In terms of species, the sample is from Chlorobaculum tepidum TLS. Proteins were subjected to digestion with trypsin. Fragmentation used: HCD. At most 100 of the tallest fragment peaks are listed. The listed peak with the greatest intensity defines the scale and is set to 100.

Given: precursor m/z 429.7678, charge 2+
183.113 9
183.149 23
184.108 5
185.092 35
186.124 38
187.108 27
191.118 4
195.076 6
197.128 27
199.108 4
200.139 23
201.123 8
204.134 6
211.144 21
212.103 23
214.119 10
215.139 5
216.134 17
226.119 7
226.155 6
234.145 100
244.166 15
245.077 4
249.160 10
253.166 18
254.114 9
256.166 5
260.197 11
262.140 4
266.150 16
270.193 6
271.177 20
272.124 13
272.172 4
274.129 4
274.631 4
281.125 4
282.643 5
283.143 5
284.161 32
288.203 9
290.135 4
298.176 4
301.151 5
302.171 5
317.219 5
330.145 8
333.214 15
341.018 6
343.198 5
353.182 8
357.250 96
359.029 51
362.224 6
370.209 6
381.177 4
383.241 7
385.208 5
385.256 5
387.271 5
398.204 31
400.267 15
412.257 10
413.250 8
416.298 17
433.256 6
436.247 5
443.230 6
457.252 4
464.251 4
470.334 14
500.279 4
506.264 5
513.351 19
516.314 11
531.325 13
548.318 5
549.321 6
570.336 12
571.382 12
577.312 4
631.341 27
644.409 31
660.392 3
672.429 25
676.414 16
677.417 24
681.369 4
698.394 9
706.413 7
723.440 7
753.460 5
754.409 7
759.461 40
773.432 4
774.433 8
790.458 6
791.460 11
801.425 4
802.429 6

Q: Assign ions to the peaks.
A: y2 +IK 260.20, y3 +P 357.25, y4 +L 470.33, y5 +T 571.38, y6 +T 672.43, y7 +S 759.46, b2 +VS 187.11

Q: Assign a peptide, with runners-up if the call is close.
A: VSTTLPIK, confident, 99%

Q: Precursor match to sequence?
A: The calculated value is m/z 429.7684, and the resulting error is -1.4 ppm.

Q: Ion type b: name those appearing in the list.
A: b2.

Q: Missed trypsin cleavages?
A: No site was missed.

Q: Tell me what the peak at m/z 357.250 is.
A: The peak at m/z 357.250 comes from y3, that is, the last 3 residues (PIK), charge 1+.